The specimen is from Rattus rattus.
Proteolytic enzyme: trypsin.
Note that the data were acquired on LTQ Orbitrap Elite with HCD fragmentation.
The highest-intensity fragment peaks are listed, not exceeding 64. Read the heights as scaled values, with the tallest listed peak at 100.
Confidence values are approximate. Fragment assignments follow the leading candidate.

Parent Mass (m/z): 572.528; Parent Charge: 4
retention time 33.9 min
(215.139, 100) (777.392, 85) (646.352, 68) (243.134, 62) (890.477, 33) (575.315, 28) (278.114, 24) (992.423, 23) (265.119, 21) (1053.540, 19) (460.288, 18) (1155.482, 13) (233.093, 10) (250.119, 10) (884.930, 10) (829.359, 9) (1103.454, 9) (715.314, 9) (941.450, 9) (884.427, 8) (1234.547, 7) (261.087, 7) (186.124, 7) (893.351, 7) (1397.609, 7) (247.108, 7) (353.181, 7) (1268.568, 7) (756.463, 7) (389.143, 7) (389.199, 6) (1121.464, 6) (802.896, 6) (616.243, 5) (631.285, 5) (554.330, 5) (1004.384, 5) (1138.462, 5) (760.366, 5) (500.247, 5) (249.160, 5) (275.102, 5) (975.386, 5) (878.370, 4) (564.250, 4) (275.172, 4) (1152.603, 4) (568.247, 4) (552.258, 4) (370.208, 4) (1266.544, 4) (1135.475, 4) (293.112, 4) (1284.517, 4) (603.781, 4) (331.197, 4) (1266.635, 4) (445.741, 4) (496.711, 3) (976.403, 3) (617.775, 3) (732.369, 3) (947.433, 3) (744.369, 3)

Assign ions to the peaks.
a2 215.139, y6 777.392, y5 646.352, b2 243.134, y7 890.477, y4 575.315, int. YN 278.114, int. EY-CO 265.119, y8 1053.540, y3 460.288, int. YN-CO 250.119, y14²⁺ isotope 884.930, y15²⁺ 941.450, y14²⁺ 884.427, b10 1234.547, b11 1397.609, y6²⁺ 389.199, y13²⁺ 802.896, y6-NH3 760.366, int. ADK(cam)Q 500.247, int. EY-H2O 275.102, y2 275.172, y9 1152.603, b9²⁺ 568.247, b9 1135.475, int. EY 293.112, y10 1266.635, y7²⁺ 445.741, b10²⁺ 617.775

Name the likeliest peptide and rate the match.
LEYNYNSHNVYIMADK(cam)QK (90%)

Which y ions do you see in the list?
y2, y3, y4, y5, y6, y7, y8, y9, y10, y13, y14 and y15.

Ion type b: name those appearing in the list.
b2, b9, b10 and b11.

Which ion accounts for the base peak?
m/z 215.139: a2, the first 2 residues (LE), charge 1+, minus CO.